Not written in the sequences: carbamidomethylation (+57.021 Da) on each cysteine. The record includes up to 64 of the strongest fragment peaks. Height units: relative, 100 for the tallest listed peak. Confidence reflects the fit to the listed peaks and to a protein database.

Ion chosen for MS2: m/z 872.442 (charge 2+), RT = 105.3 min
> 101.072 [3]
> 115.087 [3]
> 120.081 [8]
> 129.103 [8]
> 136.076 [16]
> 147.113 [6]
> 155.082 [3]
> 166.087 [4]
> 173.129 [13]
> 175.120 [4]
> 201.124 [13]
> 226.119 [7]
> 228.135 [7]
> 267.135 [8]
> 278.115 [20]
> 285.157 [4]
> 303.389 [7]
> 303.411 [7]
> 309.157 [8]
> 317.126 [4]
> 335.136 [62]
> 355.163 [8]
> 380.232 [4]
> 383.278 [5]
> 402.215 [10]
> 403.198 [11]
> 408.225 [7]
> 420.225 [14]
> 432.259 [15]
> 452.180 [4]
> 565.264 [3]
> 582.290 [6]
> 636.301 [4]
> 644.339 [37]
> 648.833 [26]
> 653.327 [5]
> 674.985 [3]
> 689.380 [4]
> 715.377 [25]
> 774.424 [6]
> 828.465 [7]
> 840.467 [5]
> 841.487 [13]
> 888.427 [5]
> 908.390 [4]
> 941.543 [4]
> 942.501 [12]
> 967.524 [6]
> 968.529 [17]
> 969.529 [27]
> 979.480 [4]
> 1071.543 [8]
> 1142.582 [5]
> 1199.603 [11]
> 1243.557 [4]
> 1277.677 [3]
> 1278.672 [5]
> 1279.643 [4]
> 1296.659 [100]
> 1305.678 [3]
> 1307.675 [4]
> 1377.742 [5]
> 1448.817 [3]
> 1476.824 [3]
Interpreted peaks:
175.12	y1
432.26	y4
644.34	y6
715.38	y7
828.47	y8
942.50	y9
1071.54	y10
1142.58	y11
1199.60	y12
1296.66	y13
648.83	y13^2
278.12	b2
335.14	b3
1279.64	y13-NH3
317.13	b3-H2O
155.08	internal PG
173.13	internal LS-CO
201.12	internal LS
226.12	internal PGA
228.14	internal NL
285.16	internal NGL
355.16	internal PGAE
582.29	internal PGAENL
136.08	imm(Y)
What it could be:
1) YNGLPGAENLAPDLSGR - confident
Modifications: none | Theoretical neutral mass: 1742.8588 Da | Share of listed intensity explained: 62% | Bonds covered: 12 of 16 | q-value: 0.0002 | Protein match: NADPH:adrenodoxin oxidoreductase, mitochondrial (dare, Q9V3T9) | Measured neutral mass: 1742.869 Da | Peptide ends: one end was not made by the enzyme

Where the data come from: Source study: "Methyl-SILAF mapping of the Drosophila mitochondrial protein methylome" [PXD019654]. The sample was obtained from Drosophila melanogaster. Digested with trypsin. The fragmentation method was HCD.